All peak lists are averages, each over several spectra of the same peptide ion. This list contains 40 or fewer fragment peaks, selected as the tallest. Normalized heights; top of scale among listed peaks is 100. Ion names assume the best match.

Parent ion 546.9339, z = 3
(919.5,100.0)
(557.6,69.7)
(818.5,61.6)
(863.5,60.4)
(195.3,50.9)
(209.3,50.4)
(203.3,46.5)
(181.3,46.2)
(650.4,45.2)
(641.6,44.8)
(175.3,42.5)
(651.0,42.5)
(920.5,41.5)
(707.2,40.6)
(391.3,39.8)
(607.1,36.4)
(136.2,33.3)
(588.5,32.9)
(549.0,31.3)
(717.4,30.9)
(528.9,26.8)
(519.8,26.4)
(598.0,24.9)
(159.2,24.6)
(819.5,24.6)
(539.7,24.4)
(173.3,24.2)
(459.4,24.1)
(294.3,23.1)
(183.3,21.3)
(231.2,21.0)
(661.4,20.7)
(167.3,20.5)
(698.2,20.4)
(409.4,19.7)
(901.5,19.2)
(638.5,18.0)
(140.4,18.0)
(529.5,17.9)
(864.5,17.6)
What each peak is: y7+ 919.5, y9++ 557.6, y6+ 818.5, b2-H2O+ 209.3, y11++ 650.4, y1+ 175.3, y7+ 13C 920.5, y12++ 707.2, y10++ 607.1, y4+ 588.5, y5+ 717.4, y8++ 528.9, y10-H2O++ 598.0, y6+ 13C 819.5, y3+ 459.4, y2-H2O+ 294.3, y12-H2O++ 698.2, b4-H2O+ 409.4, y7-H2O+ 901.5
Possible sequences: {"EPLSVGHTTEEFHR": 0.99}
Modified residues: none; Formula: C71H107N21O24; Theoretical neutral mass: 1637.7798 Da; Intensity explained: 53%; Backbone bonds with an ion: 11 of 13

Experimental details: Sample origin: Zea mays. The method of fragmentation was HCD. Low-resolution MS/MS; allow 0.5 m/z on fragment masses.